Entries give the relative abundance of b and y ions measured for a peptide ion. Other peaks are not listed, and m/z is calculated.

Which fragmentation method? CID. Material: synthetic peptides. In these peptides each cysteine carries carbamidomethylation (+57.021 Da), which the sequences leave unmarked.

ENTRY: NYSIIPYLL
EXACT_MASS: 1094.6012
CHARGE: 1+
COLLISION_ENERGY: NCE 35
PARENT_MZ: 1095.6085
408.249; 1 = y(3)
478.230; 6 = b(4)
505.302; 72 = y(4)
591.314; 18 = b(5)
618.386; 14 = y(5)
688.366; 3 = b(6)
731.470; 3 = y(6)
818.502; 4 = y(7)
851.430; 29 = b(7)
964.514; 100 = b(8)
981.566; 3 = y(8)
//

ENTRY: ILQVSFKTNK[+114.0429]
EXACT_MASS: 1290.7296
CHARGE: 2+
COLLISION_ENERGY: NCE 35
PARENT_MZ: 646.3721
227.175; 13 = b(2)
261.156; 16 = y(1)
355.234; 51 = b(3)
375.199; 9 = y(2)
376.208; 2 = y(5) 2+
419.725; 1 = y(6) 2+
454.302; 24 = b(4)
459.276; 4 = b(8) 2+
469.259; 2 = y(7) 2+
476.246; 15 = y(3)
516.298; 16 = b(9) 2+
533.288; 57 = y(8) 2+
541.334; 12 = b(5)
589.830; 50 = y(9) 2+
604.341; 25 = y(4)
688.403; 10 = b(6)
751.410; 48 = y(5)
816.498; 5 = b(7)
838.442; 100 = y(6)
917.545; 12 = b(8)
937.510; 57 = y(7)
1031.588; 18 = b(9)
1065.569; 14 = y(8)
//

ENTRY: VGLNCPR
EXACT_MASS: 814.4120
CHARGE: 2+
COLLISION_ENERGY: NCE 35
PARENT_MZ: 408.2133
157.097; 11 = b(2)
175.119; 2 = y(1)
270.181; 15 = b(3)
272.172; 40 = y(2)
273.626; 4 = y(4) 2+
330.168; 68 = y(5) 2+
358.679; 16 = y(6) 2+
384.224; 20 = b(4)
432.202; 40 = y(3)
544.255; 6 = b(5)
546.245; 100 = y(4)
659.329; 39 = y(5)
716.351; 67 = y(6)
//

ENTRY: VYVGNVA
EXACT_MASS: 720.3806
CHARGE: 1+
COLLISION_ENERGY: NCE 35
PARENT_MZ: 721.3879
263.139; 1 = b(2)
360.188; 3 = y(4)
362.207; 2 = b(3)
459.256; 23 = y(5)
533.272; 14 = b(5)
622.320; 1 = y(6)
632.340; 100 = b(6)
//

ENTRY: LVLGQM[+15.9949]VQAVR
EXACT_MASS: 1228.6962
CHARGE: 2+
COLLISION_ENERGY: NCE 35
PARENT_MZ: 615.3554
175.119; 2 = y(1)
213.160; 9 = b(2)
274.187; 4 = y(2)
326.244; 4 = b(3)
345.224; 13 = y(3)
383.265; 2 = b(4)
424.226; 3 = y(7) 2+
452.737; 3 = y(8) 2+
473.283; 14 = y(4)
509.279; 100 = y(9) 2+
511.324; 4 = b(5)
558.813; 7 = y(10) 2+
572.352; 15 = y(5)
658.359; 8 = b(6)
719.387; 14 = y(6)
757.428; 6 = b(7)
847.445; 8 = y(7)
885.486; 12 = b(8)
904.467; 37 = y(8)
956.523; 4 = b(9)
1017.551; 21 = y(9)
1055.592; 15 = b(10)
//

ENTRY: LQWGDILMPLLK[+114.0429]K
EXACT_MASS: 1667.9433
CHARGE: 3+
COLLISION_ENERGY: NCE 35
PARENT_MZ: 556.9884
242.150; 12 = b(2)
389.251; 6 = y(2)
422.260; 29 = y(6) 2+
428.229; 3 = b(3)
478.802; 3 = y(7) 2+
502.335; 11 = y(3)
535.344; 3 = y(8) 2+
600.278; 3 = b(5)
615.419; 7 = y(4)
621.368; 6 = y(10) 2+
712.472; 100 = y(5)
713.362; 48 = b(6)
714.408; 73 = y(11) 2+
761.926; 3 = b(12) 2+
778.437; 4 = y(12) 2+
826.446; 59 = b(7)
843.512; 9 = y(6)
956.596; 1 = y(7)
957.486; 23 = b(8)
//

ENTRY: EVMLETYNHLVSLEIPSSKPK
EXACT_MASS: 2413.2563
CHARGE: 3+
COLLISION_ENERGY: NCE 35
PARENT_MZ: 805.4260
229.118; 1 = b(2)
230.150; 1 = y(4) 2+
244.166; 2 = y(2)
322.192; 8 = y(6) 2+
360.159; 6 = b(3)
372.261; 2 = y(3)
378.734; 6 = y(7) 2+
443.256; 4 = y(8) 2+
459.293; 3 = y(4)
473.243; 7 = b(4)
499.798; 2 = y(9) 2+
543.314; 14 = y(10) 2+
546.325; 10 = y(5)
559.253; 2 = b(9) 2+
592.848; 5 = y(11) 2+
602.285; 6 = b(5)
615.795; 3 = b(10) 2+
643.377; 100 = y(6)
649.390; 4 = y(12) 2+
665.329; 5 = b(11) 2+
703.333; 8 = b(6)
708.845; 9 = b(12) 2+
717.919; 9 = y(13) 2+
756.461; 30 = y(7)
765.387; 9 = b(13) 2+
774.941; 21 = y(14) 2+
829.908; 9 = b(14) 2+
856.473; 15 = y(15) 2+
866.396; 5 = b(7)
885.504; 19 = y(8)
886.450; 9 = b(15) 2+
906.996; 85 = y(16) 2+
934.977; 3 = b(16) 2+
971.518; 53 = y(17) 2+
978.493; 2 = b(17) 2+
980.439; 2 = b(8)
998.588; 6 = y(9)
1022.009; 1 = b(18) 2+
1028.060; 65 = y(18) 2+
1085.620; 21 = y(10)
1093.580; 74 = y(19) 2+
1117.498; 2 = b(9)
1134.583; 5 = b(20) 2+
1143.114; 2 = y(20) 2+
1184.688; 1 = y(11)
1230.582; 5 = b(10)
1329.651; 15 = b(11)
1416.683; 2 = b(12)
1529.767; 2 = b(13)
1658.809; 1 = b(14)
//

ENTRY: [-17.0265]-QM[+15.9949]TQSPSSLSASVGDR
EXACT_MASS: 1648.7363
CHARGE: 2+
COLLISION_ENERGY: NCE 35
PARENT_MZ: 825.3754
259.075; 2 = b(2)
290.146; 2 = y(2)
347.167; 40 = y(3)
360.122; 5 = b(3)
446.236; 18 = y(4)
488.181; 8 = b(4)
533.268; 73 = y(5)
538.273; 1 = y(11) 2+
575.213; 55 = b(5)
581.789; 2 = y(12) 2+
604.305; 35 = y(6)
645.818; 6 = y(13) 2+
672.266; 1 = b(6)
691.337; 96 = y(7)
696.342; 9 = y(14) 2+
759.298; 13 = b(7)
769.859; 3 = y(15) 2+
804.421; 17 = y(8)
846.330; 4 = b(8)
891.453; 14 = y(9)
959.414; 15 = b(9)
978.485; 4 = y(10)
1046.446; 17 = b(10)
1075.538; 100 = y(11)
1117.483; 18 = b(11)
1162.570; 47 = y(12)
1204.515; 11 = b(12)
1303.583; 8 = b(13)
1360.605; 3 = b(14)
1475.632; 2 = b(15)
//

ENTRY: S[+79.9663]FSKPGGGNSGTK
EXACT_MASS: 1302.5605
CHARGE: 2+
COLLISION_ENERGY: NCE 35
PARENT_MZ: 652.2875
305.182; 2 = y(3)
315.074; 6 = b(2)
387.691; 2 = y(9) 2+
392.214; 1 = y(4)
402.106; 10 = b(3)
451.738; 15 = y(10) 2+
495.254; 18 = y(11) 2+
530.201; 3 = b(4)
563.278; 2 = y(6)
568.788; 22 = y(12) 2+
620.300; 2 = y(7)
677.321; 3 = y(8)
774.374; 100 = y(9)
902.469; 6 = y(10)
//

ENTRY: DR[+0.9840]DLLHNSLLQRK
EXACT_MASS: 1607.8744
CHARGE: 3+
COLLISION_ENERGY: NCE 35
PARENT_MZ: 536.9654
273.119; 5 = b(2)
303.214; 1 = y(2)
329.224; 1 = y(5) 2+
372.740; 3 = y(6) 2+
388.146; 3 = b(3)
429.761; 7 = y(7) 2+
431.272; 7 = y(3)
476.728; 2 = b(8) 2+
498.291; 22 = y(8) 2+
501.230; 2 = b(4)
544.357; 13 = y(4)
554.833; 24 = y(9) 2+
611.375; 22 = y(10) 2+
657.441; 2 = y(5)
668.888; 100 = y(11) 2+
731.892; 2 = b(12) 2+
744.473; 5 = y(6)
858.516; 1 = y(7)
//

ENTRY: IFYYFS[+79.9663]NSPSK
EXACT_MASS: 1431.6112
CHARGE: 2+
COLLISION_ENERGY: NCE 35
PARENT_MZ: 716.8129
234.145; 4 = y(2)
261.160; 32 = b(2)
331.198; 16 = y(3)
350.139; 1 = y(6) 2+
418.230; 11 = y(4)
424.223; 33 = b(3)
532.273; 8 = y(5)
586.737; 39 = y(9) 2+
587.286; 38 = b(4)
660.271; 28 = y(10) 2+
699.271; 100 = y(6)
734.355; 5 = b(5)
846.339; 25 = y(7)
901.353; 1 = b(6)
1009.403; 40 = y(8)
1015.396; 1 = b(7)
1102.428; 7 = b(8)
1172.466; 60 = y(9)
1286.513; 3 = b(10)
1319.534; 2 = y(10)
//

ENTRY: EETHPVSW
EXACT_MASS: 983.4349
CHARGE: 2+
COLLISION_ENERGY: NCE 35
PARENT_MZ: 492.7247
205.097; 51 = y(1)
249.103; 3 = b(4) 2+
259.092; 1 = b(2)
292.129; 100 = y(2)
360.140; 3 = b(3)
390.680; 6 = b(7) 2+
391.198; 4 = y(3)
428.203; 2 = y(7) 2+
497.199; 2 = b(4)
594.252; 2 = b(5)
625.309; 6 = y(5)
693.320; 61 = b(6)
726.357; 3 = y(6)
780.352; 54 = b(7)
855.400; 1 = y(7)
//

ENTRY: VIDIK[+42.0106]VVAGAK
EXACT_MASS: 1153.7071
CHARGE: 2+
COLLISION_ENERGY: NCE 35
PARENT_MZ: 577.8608
213.160; 14 = b(2)
218.150; 3 = y(2)
275.171; 20 = y(3)
328.187; 15 = b(3)
346.208; 22 = y(4)
357.729; 3 = y(7) 2+
405.260; 3 = b(7) 2+
414.271; 6 = y(8) 2+
441.271; 12 = b(4)
445.277; 13 = y(5)
471.785; 23 = y(9) 2+
528.327; 9 = y(10) 2+
544.345; 21 = y(6)
611.376; 13 = b(5)
710.445; 10 = b(6)
714.451; 41 = y(7)
809.513; 17 = b(7)
827.535; 15 = y(8)
880.550; 25 = b(8)
937.572; 7 = b(9)
942.562; 100 = y(9)
1008.609; 27 = b(10)
1055.646; 1 = y(10)
//

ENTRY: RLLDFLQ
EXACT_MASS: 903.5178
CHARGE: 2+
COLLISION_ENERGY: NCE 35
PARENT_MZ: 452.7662
147.076; 27 = y(1)
260.160; 9 = y(2)
270.192; 1 = b(2)
379.732; 7 = b(6) 2+
383.277; 4 = b(3)
407.229; 4 = y(3)
498.303; 5 = b(4)
522.256; 3 = y(4)
635.340; 1 = y(5)
645.372; 16 = b(5)
758.456; 100 = b(6)
//